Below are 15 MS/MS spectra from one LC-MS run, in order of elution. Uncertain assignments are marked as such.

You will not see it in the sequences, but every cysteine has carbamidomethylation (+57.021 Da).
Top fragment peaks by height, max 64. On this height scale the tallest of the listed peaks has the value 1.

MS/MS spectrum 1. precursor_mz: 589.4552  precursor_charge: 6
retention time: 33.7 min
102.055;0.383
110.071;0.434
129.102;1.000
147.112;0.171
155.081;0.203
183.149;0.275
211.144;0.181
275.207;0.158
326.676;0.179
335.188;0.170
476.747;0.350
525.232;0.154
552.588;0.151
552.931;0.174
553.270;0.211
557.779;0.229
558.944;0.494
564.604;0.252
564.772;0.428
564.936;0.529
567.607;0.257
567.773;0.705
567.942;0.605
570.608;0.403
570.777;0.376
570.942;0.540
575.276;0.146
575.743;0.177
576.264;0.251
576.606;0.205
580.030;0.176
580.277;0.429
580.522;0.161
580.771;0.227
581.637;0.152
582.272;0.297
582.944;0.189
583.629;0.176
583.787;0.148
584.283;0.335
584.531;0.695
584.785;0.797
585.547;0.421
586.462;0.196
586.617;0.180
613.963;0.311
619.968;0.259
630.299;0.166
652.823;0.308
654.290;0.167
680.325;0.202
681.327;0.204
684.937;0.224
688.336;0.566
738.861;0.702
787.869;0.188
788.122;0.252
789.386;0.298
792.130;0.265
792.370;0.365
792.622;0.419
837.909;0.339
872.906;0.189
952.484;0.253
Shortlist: {"LPGVGGGNNN[Deamidated]KEHAHTTTAPTTATNHPADQHEKK": "25%", "LPGVGGGNN[Deamidated]NKEHAHTTTAPTTATNHPADQHEKK": "25%", "LPGVGGGN[Deamidated]NNKEHAHTTTAPTTATNHPADQHEKK": "25%", "LPGVGGGNNNKEHAHTTTAPTTATNHPADQHEKK at M+1": "10%"}
Identified fragments, taking the likeliest candidate: y1 at 147.11 | y2 at 275.21 | y5(2+) at 335.19 | y8 at 952.48 | y8(2+) at 476.75 | y11(2+) at 652.82 | y12(2+) at 688.34 | y13(2+) at 738.86 | y14(2+) at 789.39 | y15(2+) at 837.91 | y15(3+) at 558.94 | y33(6+) at 570.61 | b2 at 211.14 | b19(3+) at 619.97 | y1-18 at 129.10 | y5-17(2+) at 326.68 | a2 at 183.15 | parent-17(6+) at 586.62 | imm E at 102.06 | imm H at 110.07 | y33(6+) M+1 at 570.78 | y33(6+) M+2 at 570.94

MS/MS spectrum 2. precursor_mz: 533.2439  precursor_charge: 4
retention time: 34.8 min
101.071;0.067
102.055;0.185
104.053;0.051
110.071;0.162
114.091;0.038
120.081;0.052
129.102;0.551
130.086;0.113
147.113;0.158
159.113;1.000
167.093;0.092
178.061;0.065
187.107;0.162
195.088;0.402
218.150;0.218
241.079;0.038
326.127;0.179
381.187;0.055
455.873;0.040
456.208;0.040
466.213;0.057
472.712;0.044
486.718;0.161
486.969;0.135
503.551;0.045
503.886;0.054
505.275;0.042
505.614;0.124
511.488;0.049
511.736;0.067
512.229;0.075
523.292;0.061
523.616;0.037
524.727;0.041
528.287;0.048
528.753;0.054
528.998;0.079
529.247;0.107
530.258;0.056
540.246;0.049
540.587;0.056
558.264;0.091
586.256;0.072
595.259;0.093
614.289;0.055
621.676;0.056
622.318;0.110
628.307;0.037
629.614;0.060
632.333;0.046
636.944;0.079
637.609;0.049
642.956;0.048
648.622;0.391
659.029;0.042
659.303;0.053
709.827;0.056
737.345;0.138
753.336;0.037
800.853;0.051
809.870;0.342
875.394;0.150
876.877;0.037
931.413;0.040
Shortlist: {"SVGHMP[Oxidation]STKEEGHDFQEAK": "95%"}
Molecular formula: C89H136N26O33S
Monoisotopic mass: 2128.9484 Da
Matched intensity: 77%
Residues the ladder does not order: P6-S7, G12-H13, F15-E17
Identified fragments: y1 at 147.11 | y2 at 218.15 | y5 at 622.32 | y6 at 737.35 | y8(2+) at 466.21 | y10(2+) at 595.26 | y11(2+) at 659.30 | y12(2+) at 709.83 | y14(2+) at 809.87 | y14(3+) at 540.25 | y15(2+) at 875.39 | y16(3+) at 629.61 | y17(3+) at 648.62 | y17(4+) at 486.72 | y18(4+) at 511.49 | b2 at 187.11 | b4 at 381.19 | b5 at 512.23 | b14(3+) at 503.55 | y1-18 at 129.10 | y1-17 at 130.09 | y10-18(2+) at 586.26 | a2 at 159.11 | internal GH-28 at 167.09 | internal GH at 195.09 | internal GHM at 326.13 | imm Q at 101.07 | imm E at 102.06 | imm M at 104.05 | imm H at 110.07 | imm F at 120.08 | y17(4+) M+1 at 486.97 | b14(3+) M+1 at 503.89 | y18(4+) M+1 at 511.74

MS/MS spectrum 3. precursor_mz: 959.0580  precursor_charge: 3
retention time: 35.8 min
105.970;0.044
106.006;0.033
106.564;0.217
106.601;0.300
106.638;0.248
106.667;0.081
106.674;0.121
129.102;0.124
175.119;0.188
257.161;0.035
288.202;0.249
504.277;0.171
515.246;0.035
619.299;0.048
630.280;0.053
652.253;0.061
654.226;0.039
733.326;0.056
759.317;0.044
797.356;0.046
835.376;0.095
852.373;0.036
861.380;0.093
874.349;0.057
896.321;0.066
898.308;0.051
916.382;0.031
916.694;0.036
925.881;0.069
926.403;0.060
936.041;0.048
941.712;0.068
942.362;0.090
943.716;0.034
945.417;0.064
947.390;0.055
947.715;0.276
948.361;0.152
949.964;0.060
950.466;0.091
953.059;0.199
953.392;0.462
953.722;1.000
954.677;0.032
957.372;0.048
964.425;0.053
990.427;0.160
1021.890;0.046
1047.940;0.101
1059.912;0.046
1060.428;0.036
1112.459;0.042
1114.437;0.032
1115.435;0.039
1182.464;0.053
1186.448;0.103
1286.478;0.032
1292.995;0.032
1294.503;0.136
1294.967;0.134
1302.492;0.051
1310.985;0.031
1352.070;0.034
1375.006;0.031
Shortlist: {"KQEEDEDEEQQRESEESEDSELR + a sodium ion in place of a proton (+21.982 Da) (site open)": "90%"}
Identified fragments: y1 at 175.12 | y2 at 288.20 | y4 at 504.28 | y5 at 619.30 | y7 at 835.38 | y8 at 964.43 | y12(2+) at 733.33 | y13(2+) at 797.36 | y14(2+) at 861.38 | y16(2+) at 990.43 | y17(2+) at 1047.94 | y18(2+) at 1112.46 | b2 at 257.16 | b4 at 515.25 | b5 at 652.25 | b7 at 896.32 | b19(2+) at 1186.45 | b21(2+) at 1294.50 | y8-17 at 947.39 | y14-18(2+) at 852.37 | parent-18(3+) at 953.06 | parent-17(3+) at 953.39 | parent-17(3+) M+1 at 953.72

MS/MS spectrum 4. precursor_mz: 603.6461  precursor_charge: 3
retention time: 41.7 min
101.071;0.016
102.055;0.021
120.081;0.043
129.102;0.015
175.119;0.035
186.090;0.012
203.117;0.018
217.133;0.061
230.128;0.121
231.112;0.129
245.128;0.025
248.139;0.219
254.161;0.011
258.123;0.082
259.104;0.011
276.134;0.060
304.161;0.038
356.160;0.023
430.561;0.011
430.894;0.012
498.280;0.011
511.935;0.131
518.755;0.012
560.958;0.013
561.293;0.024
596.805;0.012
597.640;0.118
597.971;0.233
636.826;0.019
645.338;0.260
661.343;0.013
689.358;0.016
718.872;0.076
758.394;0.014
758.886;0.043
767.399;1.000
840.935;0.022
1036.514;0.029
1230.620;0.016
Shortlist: {"QFPFPRPP[Oxidation]HQKEER": "30%", "QFPFPRP[Oxidation]PHQKEER": "30%", "QFPFPRPPH[Oxidation]QKEER": "15%"}
Positional isomers that this scan does not fully resolve.
Identified fragments, taking the likeliest candidate: y1 at 175.12 | y2 at 304.16 | y4 at 561.29 | y5 at 689.36 | y8 at 1036.51 | y9(2+) at 596.81 | y10(2+) at 645.34 | y11(2+) at 718.87 | y12(2+) at 767.40 | y12(3+) at 511.94 | y13(2+) at 840.94 | y13(3+) at 560.96 | b2 at 276.13 | y10-17(2+) at 636.83 | y12-18(2+) at 758.39 | y12-17(2+) at 758.89 | b2-18 at 258.12 | b2-17 at 259.10 | b3-17 at 356.16 | b10-18 at 1230.62 | a1 at 101.07 | a2 at 248.14 | parent-18(3+) at 597.64 | parent-17(3+) at 597.97 | internal FP-28 at 217.13 | internal FP at 245.13 | internal PR at 254.16 | internal PFPR at 498.28 | imm E at 102.06 | imm F at 120.08

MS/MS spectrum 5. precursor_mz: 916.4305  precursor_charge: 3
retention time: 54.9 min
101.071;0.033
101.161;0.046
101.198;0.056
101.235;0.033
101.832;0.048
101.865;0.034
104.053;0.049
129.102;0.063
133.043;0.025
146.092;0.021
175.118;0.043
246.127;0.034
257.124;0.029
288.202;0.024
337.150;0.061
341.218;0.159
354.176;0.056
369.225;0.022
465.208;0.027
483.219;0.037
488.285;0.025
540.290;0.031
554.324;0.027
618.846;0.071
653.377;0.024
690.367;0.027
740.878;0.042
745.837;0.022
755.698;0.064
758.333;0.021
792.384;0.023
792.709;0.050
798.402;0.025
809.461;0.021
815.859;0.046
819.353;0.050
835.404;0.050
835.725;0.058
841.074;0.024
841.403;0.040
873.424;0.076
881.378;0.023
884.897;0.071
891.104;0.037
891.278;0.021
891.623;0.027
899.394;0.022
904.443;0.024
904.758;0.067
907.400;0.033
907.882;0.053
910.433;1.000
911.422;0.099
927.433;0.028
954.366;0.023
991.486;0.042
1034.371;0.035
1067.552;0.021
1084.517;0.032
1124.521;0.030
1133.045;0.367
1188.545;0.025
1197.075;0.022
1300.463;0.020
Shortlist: {"EPQQPGEKEEDEDEQPRPIPFPR": "90%"}
Molecular formula: C118H179N33O43
Monoisotopic mass: 2746.2835 Da
Matched intensity: 56%
Residues the ladder does not order: G6-E7, E12-D13, Q15-P22
Identified fragments: y1 at 175.12 | y9(2+) at 554.32 | y10(2+) at 618.85 | y12(2+) at 740.88 | y13(2+) at 798.40 | y15(2+) at 927.43 | y16(2+) at 991.49 | y18(2+) at 1084.52 | y19(2+) at 1133.05 | y20(2+) at 1197.08 | y21(3+) at 841.07 | y22(3+) at 873.42 | b4 at 483.22 | y19-17(2+) at 1124.52 | y20-17(2+) at 1188.55 | b3-18 at 337.15 | b4-18 at 465.21 | parent-18(3+) at 910.43 | internal QQ at 257.12 | internal PQQ at 354.18 | imm Q at 101.07 | y21(3+) M+1 at 841.40

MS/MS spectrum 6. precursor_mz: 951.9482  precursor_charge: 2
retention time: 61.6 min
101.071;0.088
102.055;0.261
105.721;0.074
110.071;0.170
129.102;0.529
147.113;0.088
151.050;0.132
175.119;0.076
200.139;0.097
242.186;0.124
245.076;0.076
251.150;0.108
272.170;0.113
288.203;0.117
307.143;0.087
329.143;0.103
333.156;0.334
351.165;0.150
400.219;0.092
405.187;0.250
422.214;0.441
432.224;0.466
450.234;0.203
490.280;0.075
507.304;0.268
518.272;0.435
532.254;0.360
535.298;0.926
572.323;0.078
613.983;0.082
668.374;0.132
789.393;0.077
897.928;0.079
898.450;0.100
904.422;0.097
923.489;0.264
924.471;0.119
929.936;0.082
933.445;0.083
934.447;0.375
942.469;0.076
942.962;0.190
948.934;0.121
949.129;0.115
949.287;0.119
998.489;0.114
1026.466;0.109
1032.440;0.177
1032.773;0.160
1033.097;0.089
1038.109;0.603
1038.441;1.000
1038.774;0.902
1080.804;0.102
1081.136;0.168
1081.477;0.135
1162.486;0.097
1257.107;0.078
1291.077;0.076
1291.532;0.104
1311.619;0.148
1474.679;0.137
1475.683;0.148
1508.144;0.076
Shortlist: {"VGDGVYGDINEDPVNNPK at M+1": "75%"}
Identified fragments: y1 at 147.11 | y6 at 668.37 | y9 at 1026.47 | y12 at 1311.62 | y13 at 1474.68 | b4 at 329.14 | a2 at 129.10 | imm E at 102.06 | y13 M+1 at 1475.68

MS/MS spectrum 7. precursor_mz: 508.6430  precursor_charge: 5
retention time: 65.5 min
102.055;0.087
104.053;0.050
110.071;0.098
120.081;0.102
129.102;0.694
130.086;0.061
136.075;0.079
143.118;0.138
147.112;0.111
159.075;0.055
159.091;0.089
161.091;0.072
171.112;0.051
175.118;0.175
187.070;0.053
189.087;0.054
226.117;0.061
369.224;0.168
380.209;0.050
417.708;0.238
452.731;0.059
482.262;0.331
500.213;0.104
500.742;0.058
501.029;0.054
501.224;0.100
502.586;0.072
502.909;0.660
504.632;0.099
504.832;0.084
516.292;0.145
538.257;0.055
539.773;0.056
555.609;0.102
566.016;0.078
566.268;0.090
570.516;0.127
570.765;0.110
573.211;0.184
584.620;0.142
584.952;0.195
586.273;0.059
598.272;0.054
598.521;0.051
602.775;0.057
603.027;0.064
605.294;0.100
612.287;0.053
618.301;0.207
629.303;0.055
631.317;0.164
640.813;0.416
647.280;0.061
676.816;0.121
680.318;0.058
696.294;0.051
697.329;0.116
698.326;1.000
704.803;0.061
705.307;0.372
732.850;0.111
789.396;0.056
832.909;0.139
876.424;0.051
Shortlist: {"VGDADDITSSLAHAHVDWRETDK at M+1": "90%"}
Molecular formula: C107H164N32O40
Monoisotopic mass: 2537.1783 Da
Matched intensity: 30%
Residues the ladder does not order: V1-D6, H13-D17, W18-D22
Identified fragments: y1 at 147.11 | y6(2+) at 417.71 | y11(2+) at 697.33 | y12(2+) at 732.85 | y13(2+) at 789.40 | y14(2+) at 832.91 | y14(3+) at 555.61 | y15(2+) at 876.42 | y15(3+) at 584.62 | y16(3+) at 618.30 | b6 at 573.21 | y1-17 at 130.09 | a2 at 129.10 | imm E at 102.06 | imm H at 110.07 | imm W at 159.09 | y15(3+) M+1 at 584.95

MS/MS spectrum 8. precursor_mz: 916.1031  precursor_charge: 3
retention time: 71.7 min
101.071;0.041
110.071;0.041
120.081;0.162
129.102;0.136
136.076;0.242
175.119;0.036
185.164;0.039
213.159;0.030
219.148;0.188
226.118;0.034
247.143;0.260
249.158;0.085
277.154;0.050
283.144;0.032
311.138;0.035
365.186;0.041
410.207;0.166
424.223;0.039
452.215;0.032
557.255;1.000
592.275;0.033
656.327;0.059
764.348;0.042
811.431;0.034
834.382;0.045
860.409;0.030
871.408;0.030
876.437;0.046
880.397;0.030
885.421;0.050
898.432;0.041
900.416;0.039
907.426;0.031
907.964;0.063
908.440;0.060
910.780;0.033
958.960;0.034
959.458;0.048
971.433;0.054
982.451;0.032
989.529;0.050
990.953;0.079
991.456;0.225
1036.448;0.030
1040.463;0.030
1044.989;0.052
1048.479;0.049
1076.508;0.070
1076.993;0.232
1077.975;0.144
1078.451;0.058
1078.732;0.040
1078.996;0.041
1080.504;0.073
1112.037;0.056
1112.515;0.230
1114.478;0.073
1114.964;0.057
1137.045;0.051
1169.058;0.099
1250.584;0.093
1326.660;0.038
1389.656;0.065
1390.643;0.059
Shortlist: {"VFYLAGNPDIEHPETM[Oxidation]QQQ[Deamidated]QQQK": "15%", "VFYLAGNPDIEHPETM[Oxidation]QQ[Deamidated]QQQQK": "15%", "VFYLAGNPDIEHPETM[Oxidation]Q[Deamidated]QQQQQK": "15%", "VFYLAGNPDIEHPETM[Oxidation]QQQQQQ[Deamidated]K": "15%"}
Positional isomers that this scan does not fully resolve.
Identified fragments, taking the likeliest candidate: y11 at 1390.64 | y12(2+) at 764.35 | y14(2+) at 885.42 | y16(2+) at 991.46 | y17(2+) at 1048.48 | y18(2+) at 1076.99 | y19(2+) at 1112.52 | y20(2+) at 1169.06 | y21(2+) at 1250.58 | b2 at 247.14 | b3 at 410.21 | y1-18 at 129.10 | y16-18(2+) at 982.45 | y18-64(2+) at 1044.99 | y19-64(2+) at 1080.50 | y20-64(2+) at 1137.05 | b9-18 at 959.46 | b16-17(2+) at 907.43 | b17-17(2+) at 971.43 | a2 at 219.15 | internal FYL at 424.22 | internal PDIEH at 592.28 | imm Q at 101.07 | imm H at 110.07 | imm F at 120.08 | imm Y at 136.08

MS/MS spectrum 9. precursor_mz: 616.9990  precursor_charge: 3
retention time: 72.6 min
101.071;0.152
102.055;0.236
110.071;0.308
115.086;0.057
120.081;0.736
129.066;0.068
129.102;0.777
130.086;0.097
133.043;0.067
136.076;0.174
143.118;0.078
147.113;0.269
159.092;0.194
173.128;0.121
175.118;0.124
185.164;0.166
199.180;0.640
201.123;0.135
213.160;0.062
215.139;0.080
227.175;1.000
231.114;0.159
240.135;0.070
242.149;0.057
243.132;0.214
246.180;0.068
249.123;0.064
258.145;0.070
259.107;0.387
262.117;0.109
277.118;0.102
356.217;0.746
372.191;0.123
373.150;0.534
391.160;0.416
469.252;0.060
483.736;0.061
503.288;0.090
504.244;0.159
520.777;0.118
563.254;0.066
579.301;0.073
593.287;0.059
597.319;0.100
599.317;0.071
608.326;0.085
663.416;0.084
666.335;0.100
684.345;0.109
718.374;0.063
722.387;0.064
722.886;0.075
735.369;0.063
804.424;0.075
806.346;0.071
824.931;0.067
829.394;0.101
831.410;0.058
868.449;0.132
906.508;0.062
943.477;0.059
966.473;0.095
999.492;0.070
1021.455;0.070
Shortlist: {"LSGFHGTELGWFKIQK at M+1": "85%"}
Molecular formula: C88H130N22O22
Monoisotopic mass: 1846.9730 Da
Matched intensity: 33%
Residues the ladder does not order: L1-S2, H5-E8, F12-Q15
Identified fragments: y1 at 147.11 | y5 at 663.42 | y7 at 906.51 | y12(2+) at 722.39 | b2 at 201.12 | b3 at 258.15 | b8 at 829.39 | b10 at 999.49 | b11(2+) at 593.29 | y1-18 at 129.10 | y1-17 at 130.09 | b3-18 at 240.14 | a2 at 173.13 | imm Q at 101.07 | imm E at 102.06 | imm H at 110.07 | imm F at 120.08 | imm W at 159.09 | y12(2+) M+1 at 722.89

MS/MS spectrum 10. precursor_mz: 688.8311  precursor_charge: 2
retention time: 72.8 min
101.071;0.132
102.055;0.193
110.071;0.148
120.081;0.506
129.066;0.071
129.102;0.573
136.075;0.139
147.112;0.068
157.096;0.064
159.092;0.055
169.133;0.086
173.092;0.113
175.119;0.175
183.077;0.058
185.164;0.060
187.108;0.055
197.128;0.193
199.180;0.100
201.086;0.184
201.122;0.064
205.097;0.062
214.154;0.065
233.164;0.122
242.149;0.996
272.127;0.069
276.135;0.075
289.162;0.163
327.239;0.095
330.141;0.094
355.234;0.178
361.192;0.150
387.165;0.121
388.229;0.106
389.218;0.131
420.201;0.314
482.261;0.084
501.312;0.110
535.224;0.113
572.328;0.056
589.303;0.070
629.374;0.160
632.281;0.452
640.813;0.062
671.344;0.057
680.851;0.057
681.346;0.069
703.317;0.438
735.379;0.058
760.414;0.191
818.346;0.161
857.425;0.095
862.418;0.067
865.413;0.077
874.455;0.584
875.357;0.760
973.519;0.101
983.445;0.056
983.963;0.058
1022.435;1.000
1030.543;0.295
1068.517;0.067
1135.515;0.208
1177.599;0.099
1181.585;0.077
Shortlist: {"GAIIFGDAPN[Deamidated]NMR": "98%"}
Molecular formula: C59H93N17O19S
Monoisotopic mass: 1375.6554 Da
Matched intensity: 50%
Residues the ladder does not order: G1-A2, N11-M12
Identified fragments: y1 at 175.12 | y3 at 420.20 | y4 at 535.22 | y5 at 632.28 | y6 at 703.32 | y7 at 818.35 | y8 at 875.36 | y9 at 1022.44 | y10 at 1135.52 | b2 at 129.07 | b3 at 242.15 | b4 at 355.23 | a2 at 101.07 | a3 at 214.15 | a4 at 327.24 | internal FG at 205.10 | imm F at 120.08

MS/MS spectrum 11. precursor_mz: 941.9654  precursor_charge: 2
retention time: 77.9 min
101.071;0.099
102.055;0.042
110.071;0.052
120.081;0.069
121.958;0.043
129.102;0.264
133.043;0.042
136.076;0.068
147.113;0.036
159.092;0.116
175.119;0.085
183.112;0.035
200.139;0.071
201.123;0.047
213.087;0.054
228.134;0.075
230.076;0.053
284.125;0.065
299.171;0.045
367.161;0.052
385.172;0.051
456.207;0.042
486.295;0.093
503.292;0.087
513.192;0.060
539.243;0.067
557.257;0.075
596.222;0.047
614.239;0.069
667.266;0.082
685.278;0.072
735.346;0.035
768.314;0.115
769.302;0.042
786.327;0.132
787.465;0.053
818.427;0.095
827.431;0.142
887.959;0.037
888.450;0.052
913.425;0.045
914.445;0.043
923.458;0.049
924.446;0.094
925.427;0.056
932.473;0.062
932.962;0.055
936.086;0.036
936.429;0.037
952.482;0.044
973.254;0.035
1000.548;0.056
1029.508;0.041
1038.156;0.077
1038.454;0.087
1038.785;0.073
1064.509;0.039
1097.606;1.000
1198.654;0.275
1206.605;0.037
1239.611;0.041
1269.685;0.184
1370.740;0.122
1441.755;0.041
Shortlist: {"NN[Deamidated]PDATATPGGVAASVAAAAR": "60%", "N[Deamidated]NPDATATPGGVAASVAAAAR": "25%"}
Positional isomers that this scan does not fully resolve.
Identified fragments, taking the likeliest candidate: y1 at 175.12 | y12 at 1000.55 | y13 at 1097.61 | y14 at 1198.65 | y15 at 1269.69 | y16 at 1370.74 | y17 at 1441.76 | y19(2+) at 827.43 | b2 at 230.08 | b5 at 513.19 | b6 at 614.24 | b7 at 685.28 | b8 at 786.33 | y19-18(2+) at 818.43 | b6-18 at 596.22 | b7-18 at 667.27 | b8-18 at 768.31 | b8-17 at 769.30 | parent-18(2+) at 932.96 | internal N[Deamidated]P at 213.09 | internal GVA at 228.13 | internal PDA at 284.13 | internal GVAA at 299.17 | internal PDAT at 385.17 | internal PDATA at 456.21 | internal PDATAT at 557.26

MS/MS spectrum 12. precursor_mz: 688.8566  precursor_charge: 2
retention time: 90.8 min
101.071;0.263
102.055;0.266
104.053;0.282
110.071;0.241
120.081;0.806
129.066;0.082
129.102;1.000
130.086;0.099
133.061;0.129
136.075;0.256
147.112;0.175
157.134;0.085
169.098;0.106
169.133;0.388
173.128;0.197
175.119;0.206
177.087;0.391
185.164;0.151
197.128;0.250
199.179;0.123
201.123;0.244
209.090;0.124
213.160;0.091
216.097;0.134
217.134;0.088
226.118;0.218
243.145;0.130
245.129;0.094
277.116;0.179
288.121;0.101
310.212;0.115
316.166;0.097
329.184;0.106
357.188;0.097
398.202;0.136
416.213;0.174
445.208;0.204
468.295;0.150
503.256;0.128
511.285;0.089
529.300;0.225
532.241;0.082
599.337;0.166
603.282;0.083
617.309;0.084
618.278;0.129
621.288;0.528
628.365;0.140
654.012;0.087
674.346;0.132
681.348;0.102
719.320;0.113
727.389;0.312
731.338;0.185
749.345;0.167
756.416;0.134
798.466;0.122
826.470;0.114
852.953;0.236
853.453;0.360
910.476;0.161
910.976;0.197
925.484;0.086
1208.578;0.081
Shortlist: {"SLSQIVQPAFESA": "99%"}
Molecular formula: C61H97N15O21
Monoisotopic mass: 1375.6983 Da
Matched intensity: 36%
Residues the ladder does not order: S1-L2, S3-Q4, P8-E11, S12-A13
Identified fragments: y2 at 177.09 | y6 at 621.29 | y7 at 749.35 | b2 at 201.12 | b4 at 416.21 | b5 at 529.30 | b6 at 628.37 | y3-18 at 288.12 | y6-18 at 603.28 | y7-18 at 731.34 | b4-18 at 398.20 | b5-18 at 511.29 | a2 at 173.13 | internal PAF at 316.17 | internal PAFE at 445.21 | internal PAFES at 532.24 | imm Q at 101.07 | imm E at 102.06 | imm F at 120.08

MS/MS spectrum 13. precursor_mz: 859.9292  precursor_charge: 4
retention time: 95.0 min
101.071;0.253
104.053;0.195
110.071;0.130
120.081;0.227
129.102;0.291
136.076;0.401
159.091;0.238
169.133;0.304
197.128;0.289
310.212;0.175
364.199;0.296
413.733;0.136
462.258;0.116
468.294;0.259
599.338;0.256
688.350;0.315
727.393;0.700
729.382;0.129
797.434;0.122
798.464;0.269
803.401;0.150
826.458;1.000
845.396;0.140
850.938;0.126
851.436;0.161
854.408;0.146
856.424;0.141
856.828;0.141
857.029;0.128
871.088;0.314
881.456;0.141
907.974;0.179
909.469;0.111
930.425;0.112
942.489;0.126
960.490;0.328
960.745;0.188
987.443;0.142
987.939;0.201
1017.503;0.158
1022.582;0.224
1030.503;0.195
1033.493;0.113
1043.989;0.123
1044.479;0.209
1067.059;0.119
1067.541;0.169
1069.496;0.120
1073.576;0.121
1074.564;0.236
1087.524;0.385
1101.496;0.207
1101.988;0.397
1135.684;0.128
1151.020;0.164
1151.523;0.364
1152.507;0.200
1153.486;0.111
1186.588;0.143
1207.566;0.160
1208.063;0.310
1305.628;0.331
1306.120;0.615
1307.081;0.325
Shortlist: {"RTPLMQVPVLVDLN[Deamidated]GN[Deamidated]HLWVNCEQHYSSK": "35%", "RTPLMQVPVLVDLN[Deamidated]GNHLWVN[Deamidated]CEQHYSSK": "20%", "RTPLMQVPVLVDLN[Deamidated]GNHLWVNCEQHYSSK at M+1": "10%", "RTPLMQVPVLVDLN[Deamidated]GNHLWVNCEQ[Deamidated]HYSSK": "10%"}
Identified fragments, taking the likeliest candidate: y15(2+) at 930.43 | y16(2+) at 987.94 | y17(2+) at 1044.48 | y18(2+) at 1101.99 | y19(2+) at 1151.52 | y20(2+) at 1208.06 | y22(2+) at 1306.12 | y22(3+) at 871.09 | b4 at 468.29 | b5 at 599.34 | b6 at 727.39 | b6(2+) at 364.20 | b7 at 826.46 | b7(2+) at 413.73 | b8(2+) at 462.26 | b9 at 1022.58 | b10 at 1135.68 | b19(3+) at 729.38 | y1-18 at 129.10 | a7 at 798.46 | internal VP-28 at 169.13 | internal VP at 197.13 | internal PVL at 310.21 | imm Q at 101.07 | imm M at 104.05 | imm H at 110.07 | imm Y at 136.08 | imm W at 159.09

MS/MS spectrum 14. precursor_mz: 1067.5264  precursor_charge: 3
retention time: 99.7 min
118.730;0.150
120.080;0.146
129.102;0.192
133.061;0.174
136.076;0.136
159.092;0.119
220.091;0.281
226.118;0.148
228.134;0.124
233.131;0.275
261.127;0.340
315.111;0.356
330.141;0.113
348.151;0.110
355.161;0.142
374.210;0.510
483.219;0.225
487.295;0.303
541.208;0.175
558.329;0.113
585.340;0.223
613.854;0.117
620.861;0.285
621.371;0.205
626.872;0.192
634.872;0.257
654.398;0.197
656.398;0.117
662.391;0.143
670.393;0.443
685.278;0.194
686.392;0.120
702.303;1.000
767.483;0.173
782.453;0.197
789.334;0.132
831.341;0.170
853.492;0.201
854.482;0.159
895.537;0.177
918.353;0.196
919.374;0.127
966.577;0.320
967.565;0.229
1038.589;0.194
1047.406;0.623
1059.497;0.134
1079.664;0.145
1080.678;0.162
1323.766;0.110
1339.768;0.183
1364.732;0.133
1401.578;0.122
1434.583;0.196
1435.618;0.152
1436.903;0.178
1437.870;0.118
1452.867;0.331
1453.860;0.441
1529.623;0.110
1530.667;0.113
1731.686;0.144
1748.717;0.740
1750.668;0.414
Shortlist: {"M[Oxidation]IIIAQGKGALGVAIPGCPETFEEPQEQSN": "99%"}
Molecular formula: C138H222N36O47S2
Monoisotopic mass: 3199.5530 Da
Matched intensity: 58%
Residues the ladder does not order: M1-I2, G7-G12, P16-C18, P19-E23, P25-E27
Identified fragments: y1 at 133.06 | y2 at 220.09 | y3 at 348.15 | y6 at 702.30 | y7 at 831.34 | y12 at 1434.58 | y15 at 1748.72 | b2 at 261.13 | b3 at 374.21 | b4 at 487.30 | b5 at 558.33 | b6 at 686.39 | b12(2+) at 585.34 | b13(2+) at 634.87 | b14 at 1339.77 | b14(2+) at 670.39 | b15 at 1452.87 | y3-18 at 330.14 | y6-17 at 685.28 | y15-17 at 1731.69 | b8-18 at 853.49 | b8-17 at 854.48 | a2 at 233.13 | internal PQ at 226.12 | internal GVA at 228.13 | internal PGC at 315.11 | internal EPQ at 355.16 | internal PQEQ at 483.22 | internal PGCPE at 541.21 | imm F at 120.08 | b15 M+1 at 1453.86

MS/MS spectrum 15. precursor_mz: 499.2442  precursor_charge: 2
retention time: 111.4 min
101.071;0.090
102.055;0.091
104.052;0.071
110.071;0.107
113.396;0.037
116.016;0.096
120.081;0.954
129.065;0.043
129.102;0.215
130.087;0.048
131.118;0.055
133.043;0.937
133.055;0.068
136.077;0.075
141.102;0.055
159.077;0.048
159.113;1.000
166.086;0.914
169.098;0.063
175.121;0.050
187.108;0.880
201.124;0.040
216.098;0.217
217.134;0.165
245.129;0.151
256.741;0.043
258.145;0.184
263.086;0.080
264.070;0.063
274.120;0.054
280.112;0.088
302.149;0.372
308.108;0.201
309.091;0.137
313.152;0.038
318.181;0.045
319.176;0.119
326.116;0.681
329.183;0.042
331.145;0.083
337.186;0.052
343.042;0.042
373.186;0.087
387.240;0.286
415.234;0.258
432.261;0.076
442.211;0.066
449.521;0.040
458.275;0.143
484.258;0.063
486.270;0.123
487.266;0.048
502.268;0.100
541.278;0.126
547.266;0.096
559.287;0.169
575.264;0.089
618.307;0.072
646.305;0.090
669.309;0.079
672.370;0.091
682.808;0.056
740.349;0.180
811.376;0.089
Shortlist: {"SVAPFGLCF": "99%"}
Molecular formula: C47H68N10O12S
Monoisotopic mass: 996.4739 Da
Matched intensity: 71%
Residues the ladder does not order: S1-V2, P4-F5
Identified fragments: y1 at 166.09 | y2 at 326.12 | y6 at 740.35 | y7 at 811.38 | b2 at 187.11 | b3 at 258.15 | b5 at 502.27 | b6 at 559.29 | b7 at 672.37 | y2-18 at 308.11 | b2-18 at 169.10 | b4-18 at 337.19 | b5-18 at 484.26 | b6-18 at 541.28 | a2 at 159.11 | internal PF-28 at 217.13 | internal PF at 245.13 | internal LC at 274.12 | internal PFG at 302.15 | internal FGL at 318.18 | internal GLC at 331.15 | internal APFG at 373.19 | internal VAPF at 415.23 | internal PFGLC at 575.26 | imm F at 120.08 | imm C(cam) at 133.04

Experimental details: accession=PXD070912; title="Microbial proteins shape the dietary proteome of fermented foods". Metaproteomic survey of 17 fermented foods, each analysed in triplicate, to measure how much microbial protein contributes to the food proteome. This subset holds three tempeh runs. Sample details: material: tempeh; extract: SDS lysate, S-Trap tryptic peptides. Peptides were produced with trypsin as the protease. Run on Orbitrap Exploris 480, fragmented with HCD.